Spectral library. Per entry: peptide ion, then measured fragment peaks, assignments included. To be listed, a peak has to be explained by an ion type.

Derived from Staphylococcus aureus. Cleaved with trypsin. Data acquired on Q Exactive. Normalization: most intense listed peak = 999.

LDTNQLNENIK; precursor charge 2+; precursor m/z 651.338
129.102/93 y1-H2O
130.086/85 y1-NH3
147.112/207 y1
198.086/56 int(TN-H2O)
201.123/201 a2
216.097/186 int(TN)
228.134/48 int(LN)
229.118/451 b2
243.108/107 int(NQ)
260.196/144 y2
312.154/54 b3-H2O
330.165/125 b3
344.156/122 int(TNQ)
356.192/80 int(NQL)
358.134/113 int(NEN)
374.239/244 y3
420.731/55 y7-H2O²⁺
426.197/112 b4-H2O
457.240/51 int(TNQL)
459.183/71 int(DTNQ)
471.217/132 int(LNEN)
485.270/94 y4-H2O
486.760/38 y8²⁺
503.280/233 y4
537.281/80 y9²⁺
554.257/89 b5-H2O
572.264/109 b5
599.315/38 y5-H2O
600.297/83 y5-NH3
617.323/910 y5
642.330/76 precursor-H2O²⁺
713.384/67 y6-NH3
730.407/999 y6
840.457/132 y7-H2O
841.439/324 y7-NH3
858.465/474 y7
955.482/112 y8-NH3
972.510/451 y8
1042.479/39 b9
1056.530/202 y9-NH3
1073.555/455 y9
1138.541/35 b10-NH3
1170.571/115 y10-H2O
1171.559/126 y10-NH3
1188.585/328 y10
Confidence: secure

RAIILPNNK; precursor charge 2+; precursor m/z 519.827
129.102/293 y1-H2O
130.086/95 y1-NH3
147.113/177 y1
244.128/80 y2-NH3
261.155/168 y2
313.235/48 a3
326.145/45 int(PNN)
341.229/55 b3
426.319/102 a4
454.241/43 y4-H2O
454.313/257 b4
455.225/144 y4-NH3
472.250/247 y4
539.402/372 a5
550.372/62 b5-NH3
567.396/999 b5
585.333/46 y5
664.449/41 b6
750.498/132 a7
778.492/422 b7
864.540/46 a8
875.510/58 b8-NH3
892.538/130 b8
Confidence: secure

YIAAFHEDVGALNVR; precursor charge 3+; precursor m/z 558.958
120.081/99 F immonium
136.076/788 Y immonium
157.133/17 int(IA-CO)
158.093/12 y1-NH3
175.119/63 y1
185.128/22 int(IA)
239.114/22 int(HE-CO)
245.076/11 int(ED)
249.098/32 int(HE-H2O)
249.159/999 a2
256.165/16 int(IAA)
257.140/68 int(FH-CO)
267.108/84 int(HE)
274.187/25 y2
277.154/145 b2
285.134/124 int(FH)
348.192/31 b3
356.171/35 int(AFH)
364.125/26 int(HED-H2O)
371.203/31 y3-NH3
382.136/47 int(HED)
388.230/81 y3
414.176/45 int(FHE)
427.208/154 int(AAFH)
481.201/27 int(HEDV)
485.213/24 int(AFHE)
501.314/132 y4
529.203/35 int(FHED)
572.351/87 y5
629.371/621 y6
655.335/11 y12-H2O²⁺
728.440/453 y7
826.443/19 y8-NH3
843.467/597 y8
947.425/38 b8
954.502/36 y9-H2O
972.509/910 y9
1091.561/20 y10-H2O
1103.513/15 b10
1109.568/995 y10
1238.625/18 y11-H2O
1256.636/263 y11
1327.674/157 y12
1380.702/76 y13-H2O
1398.709/894 y13
1511.792/127 y14
Confidence: secure

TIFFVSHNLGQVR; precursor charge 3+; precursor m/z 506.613
120.081/229 F immonium
175.119/57 y1
187.144/999 a2
197.103/12 int(SH-CO)
207.087/13 int(SH-H2O)
215.139/142 b2
219.149/45 int(FV-CO)
225.098/65 int(SH)
233.164/13 int(IF-CO)
247.144/19 int(FV)
252.108/19 int(HN)
257.160/11 y2-NH3
261.160/13 int(IF)
267.149/284 int(FF-CO)
274.187/17 y2
295.144/266 int(FF)
306.156/11 int(VSH-H2O)
324.167/11 int(VSH)
334.176/14 int(FVS)
339.141/31 int(SHN)
362.207/12 b3
394.212/27 int(FFV)
402.245/16 y3
438.209/15 int(VSHN)
442.242/13 y4-NH3
452.225/18 int(SHNL)
459.267/176 y4
572.350/139 y5
643.342/23 y11-H2O²⁺
669.368/38 y6-NH3
686.393/428 y6
806.427/15 y7-NH3
823.452/428 y7
892.477/29 y8-H2O
910.484/696 y8
991.541/43 y9-H2O
1009.552/426 y9
1138.611/15 y10-H2O
1156.620/199 y10
1286.663/49 y11-NH3
1303.687/455 y11
Confidence: secure

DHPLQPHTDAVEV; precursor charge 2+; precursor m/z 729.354
225.098/139 a2
229.118/160 y2-H2O
235.083/61 b2-H2O
235.119/65 int(HP)
247.129/24 y2
253.093/999 b2
288.119/32 int(TDA)
339.202/83 int(PLQ)
350.145/31 b3
387.188/19 int(TDAV)
451.194/30 int(PHTD)
573.274/32 b5-H2O
573.314/55 int(PLQPH)
591.287/123 b5
621.298/65 int(PHTDAV)
661.810/52 b12-H2O²⁺
674.363/23 int(PLQPHT)
770.364/26 y7
825.397/40 b7
849.406/40 y8-H2O
867.421/198 y8
1023.466/52 b9-H2O
1041.473/206 b9
1094.497/132 b10-H2O
1112.510/357 b10
1187.608/51 y11-H2O
1193.568/66 b11-H2O
1205.615/324 y11
1211.579/131 b11
1312.630/22 a12
1340.618/123 b12
Confidence: secure

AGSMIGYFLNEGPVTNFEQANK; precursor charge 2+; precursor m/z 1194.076
129.064/49 b2
129.102/45 y1-H2O
136.075/56 Y immonium
198.087/73 b3-H2O
216.097/81 b3
244.128/73 y2-NH3
261.156/175 y2
319.143/59 a4
329.128/93 b4-H2O
332.192/171 y3
347.138/167 b4
368.158/110 int(GYF)
443.222/72 y4-NH3
460.251/78 y4
481.245/95 int(IGYF)
499.232/69 b6-H2O
589.292/248 y5
662.295/170 b7-H2O
736.359/229 y6
809.364/163 b8-H2O
827.370/85 b8
850.405/182 y7
922.446/96 b9-H2O
951.453/523 y8
1147.574/390 y10
1183.550/142 b11
1204.592/999 y11
1333.642/213 y12
1447.679/429 y13
1560.761/261 y14
1707.830/242 y15
1870.906/146 y16
Confidence: secure